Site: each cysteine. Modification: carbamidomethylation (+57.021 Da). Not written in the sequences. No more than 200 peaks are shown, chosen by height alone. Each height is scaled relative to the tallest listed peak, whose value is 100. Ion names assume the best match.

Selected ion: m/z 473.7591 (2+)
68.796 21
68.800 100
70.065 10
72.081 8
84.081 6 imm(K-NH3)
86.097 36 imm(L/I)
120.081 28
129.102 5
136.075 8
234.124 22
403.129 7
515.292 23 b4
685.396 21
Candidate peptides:
* KWSLEQR (0.60)
* other (0.40)
Observed mass: 945.504 Da

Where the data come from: The sample under study is from Caenorhabditis elegans. The sample: material: whole animals, neuronal proteins labelled by TurboID; genotype: pan-neuronal pkc-1(A160E) gain of function; pan-neuronal TurboID; time: young adult; extract: streptavidin-enriched proteins, total peptides. Protease: trypsin. Tandem mass spectra were obtained on Q Exactive HF by means of HCD fragmentation.